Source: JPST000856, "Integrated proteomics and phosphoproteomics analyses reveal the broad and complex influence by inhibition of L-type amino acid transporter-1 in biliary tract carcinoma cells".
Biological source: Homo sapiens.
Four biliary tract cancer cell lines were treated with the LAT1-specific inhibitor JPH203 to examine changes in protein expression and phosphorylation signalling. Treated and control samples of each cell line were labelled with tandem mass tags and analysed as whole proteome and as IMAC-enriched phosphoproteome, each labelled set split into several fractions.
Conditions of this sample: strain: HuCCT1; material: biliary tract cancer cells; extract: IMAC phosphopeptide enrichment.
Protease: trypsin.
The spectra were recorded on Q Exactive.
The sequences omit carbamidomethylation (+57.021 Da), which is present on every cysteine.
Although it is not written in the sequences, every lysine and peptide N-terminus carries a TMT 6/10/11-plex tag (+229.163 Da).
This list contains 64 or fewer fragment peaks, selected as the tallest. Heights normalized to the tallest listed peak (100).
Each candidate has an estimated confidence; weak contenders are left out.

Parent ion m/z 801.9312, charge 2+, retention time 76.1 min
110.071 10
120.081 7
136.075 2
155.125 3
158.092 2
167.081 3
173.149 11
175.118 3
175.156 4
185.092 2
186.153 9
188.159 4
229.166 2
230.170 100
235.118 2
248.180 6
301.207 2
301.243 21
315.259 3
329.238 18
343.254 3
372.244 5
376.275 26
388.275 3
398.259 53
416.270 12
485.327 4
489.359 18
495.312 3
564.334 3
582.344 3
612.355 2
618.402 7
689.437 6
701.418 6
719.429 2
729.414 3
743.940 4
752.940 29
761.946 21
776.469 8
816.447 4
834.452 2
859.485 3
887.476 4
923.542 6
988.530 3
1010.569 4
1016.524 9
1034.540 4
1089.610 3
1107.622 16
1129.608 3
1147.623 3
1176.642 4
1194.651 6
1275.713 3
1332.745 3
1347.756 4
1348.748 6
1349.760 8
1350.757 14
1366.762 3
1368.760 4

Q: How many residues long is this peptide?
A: The peptide has 10 residues.

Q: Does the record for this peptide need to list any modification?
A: Yes, the following: phosphorylation on S2.

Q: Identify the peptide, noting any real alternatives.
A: VS[+79.9663]PSFSAELK (confidence 99%)

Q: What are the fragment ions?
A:
376.275 → y1 +K
489.359 → y2 +L
618.402 → y3 +E
689.437 → y4 +A
776.469 → y5 +S
923.542 → y6 +F
1010.569 → y7 +S
1107.622 → y8 +P
329.238 → b1 +V
1089.610 → y8-H2O
1176.642 → y9-H3PO4
398.259 → b2-H3PO4
495.312 → b3-H3PO4
582.344 → b4-H3PO4
729.414 → b5-H3PO4
816.447 → b6-H3PO4
887.476 → b7-H3PO4
1016.524 → b8-H3PO4
1129.608 → b9-H3PO4
301.243 → a1
752.940 → prec-H3PO4 2+
167.081 → PS-H2O internal
185.092 → PS internal
120.081 → imm. F
230.170 → whole tag